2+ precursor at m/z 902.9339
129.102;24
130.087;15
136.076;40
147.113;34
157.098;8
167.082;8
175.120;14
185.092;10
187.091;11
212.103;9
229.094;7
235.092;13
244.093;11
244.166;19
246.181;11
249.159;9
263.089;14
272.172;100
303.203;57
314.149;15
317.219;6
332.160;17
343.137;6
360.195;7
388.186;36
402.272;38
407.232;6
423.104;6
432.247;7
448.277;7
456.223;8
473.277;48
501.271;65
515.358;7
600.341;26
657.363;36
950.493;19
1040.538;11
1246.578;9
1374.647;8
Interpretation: MMYSTQIGQFSVDGIK
Assignment confidence: 90%
Modifications: none | Molecular formula: C79H125N19O25S2 | Precursor mass error: -0.2 ppm | Backbone bonds with an ion: 5 of 15 | Taxon: Caenorhabditis elegans | Neutral mass: 1803.853 Da | Order taken from the database: Y3-I7, G8-V12, G14-I15
Annotated peaks: y1-H2O+ = 129.102, y1-NH3+ = 130.087, Y immonium = 136.076, y1+ = 147.113, a2+ = 235.092, b2+ = 263.089, y3+ = 317.219, y4+ = 432.247, y6-H2O+ = 600.341, y9+ = 950.493

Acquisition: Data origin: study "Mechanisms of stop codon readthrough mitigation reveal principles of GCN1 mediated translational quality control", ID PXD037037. The study's record names Caenorhabditis elegans and Homo sapiens. Peptides were generated by digestion with trypsin. Mass spectrometer Q Exactive HF, fragmentation HCD.